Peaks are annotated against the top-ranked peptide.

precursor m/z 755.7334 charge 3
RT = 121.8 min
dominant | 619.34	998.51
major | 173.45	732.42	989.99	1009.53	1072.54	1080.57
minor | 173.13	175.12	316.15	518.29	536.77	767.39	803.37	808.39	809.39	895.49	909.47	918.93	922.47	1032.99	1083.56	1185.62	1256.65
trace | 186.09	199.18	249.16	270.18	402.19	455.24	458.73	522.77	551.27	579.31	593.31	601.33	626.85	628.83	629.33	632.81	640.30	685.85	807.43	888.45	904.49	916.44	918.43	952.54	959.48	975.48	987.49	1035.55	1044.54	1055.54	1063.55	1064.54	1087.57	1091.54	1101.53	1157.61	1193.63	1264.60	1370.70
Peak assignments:
- y1, 175.12
- y4, 518.29
- y5, 619.34
- y6, 732.42
- y7, 895.49
- y8, 1009.53
- y9, 1080.57
- y16(2+), 998.51
- y18(2+), 1083.56
- b3, 270.18
- b8, 909.47
- b8(2+), 455.24
- b9, 1072.54
- b9(2+), 536.77
- b10, 1185.62
- b10(2+), 593.31
- b11, 1256.65
- b11(2+), 628.83
- b12, 1370.70
- b12(2+), 685.85
- b13(2+), 767.39
- y5-H2O, 601.33
- y9-NH3, 1063.55
- y16-NH3(2+), 989.99
- a9, 1044.54
- internal AN, 186.09
- internal PEREQ, 640.30
- internal PEREQY, 803.37
- b11(2+) 13C, 629.33
Peptide call: VGIPEREQYIANYITTLER
Confidence in the match: near certain
Chemical formula: C101H161N27O32
Error: -0.8 ppm
Matched intensity: 66%
Backbone bonds with an ion: 11 of 18
Observed mass: 2264.178 Da
Residues the ladder does not order: G2-I3, P4-Q8, T16-E18

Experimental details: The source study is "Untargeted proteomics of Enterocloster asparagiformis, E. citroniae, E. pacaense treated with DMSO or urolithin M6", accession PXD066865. Recorded for this sample: material: cell lysate; treatment: vehicle (DMSO); time: 4 h. The protein sample was treated with trypsin for digestion. Instrument of acquisition: Orbitrap Fusion.